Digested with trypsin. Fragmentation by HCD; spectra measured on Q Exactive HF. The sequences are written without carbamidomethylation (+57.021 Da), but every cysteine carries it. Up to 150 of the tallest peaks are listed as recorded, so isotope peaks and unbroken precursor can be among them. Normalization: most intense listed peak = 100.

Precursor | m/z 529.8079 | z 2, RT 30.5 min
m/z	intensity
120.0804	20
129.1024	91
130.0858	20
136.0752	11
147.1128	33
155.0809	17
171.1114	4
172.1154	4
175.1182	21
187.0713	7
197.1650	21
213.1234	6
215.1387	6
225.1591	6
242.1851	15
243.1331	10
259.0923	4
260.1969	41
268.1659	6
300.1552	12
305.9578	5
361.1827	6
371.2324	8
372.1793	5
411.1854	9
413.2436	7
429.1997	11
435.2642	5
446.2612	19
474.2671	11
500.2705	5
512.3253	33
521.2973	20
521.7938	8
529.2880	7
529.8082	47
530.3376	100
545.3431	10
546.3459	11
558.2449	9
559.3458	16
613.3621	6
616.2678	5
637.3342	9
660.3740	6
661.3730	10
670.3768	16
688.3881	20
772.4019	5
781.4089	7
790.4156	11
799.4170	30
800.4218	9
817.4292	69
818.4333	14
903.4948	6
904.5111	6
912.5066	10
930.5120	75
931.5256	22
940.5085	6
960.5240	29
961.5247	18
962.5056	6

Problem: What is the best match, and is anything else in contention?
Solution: KLEELGELK
Est. probability: 0.99

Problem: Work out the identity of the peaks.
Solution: y1-H2O at 129.1024 | y1-NH3 at 130.0858 | y1 at 147.1128 | int LG at 171.1114 | int GE at 187.0713 | int LE-CO at 215.1387 | b2-NH3 at 225.1591 | b2 at 242.1851 | int LE at 243.1331 | int EE at 259.0923 | y2 at 260.1969 | int ELG at 300.1552 | b3 at 371.2324 | int LEE at 372.1793 | int EELG at 429.1997 | y4 at 446.2612 | b4 at 500.2705 | precursor-NH3 2+ at 521.2973 | precursor-NH3 2+ isotope at 521.7938 | precursor 2+ at 529.8082 | y5 at 559.3458 | b5 at 613.3621 | b6 at 670.3768 | y6 at 688.3881 | b7-H2O at 781.4089 | b7 at 799.4170 | b7 isotope at 800.4218 | y7 at 817.4292 | y7 isotope at 818.4333 | b8 at 912.5066 | y8 at 930.5120

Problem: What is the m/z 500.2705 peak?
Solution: The signal at m/z 500.2705 is annotated b4: the first 4 residues (KLEE), charge 1+.

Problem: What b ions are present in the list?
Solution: b2, b3, b4, b5, b6, b7 and b8.

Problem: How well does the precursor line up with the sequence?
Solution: That is an error of -0.6 ppm, since the calculated m/z is 529.8082.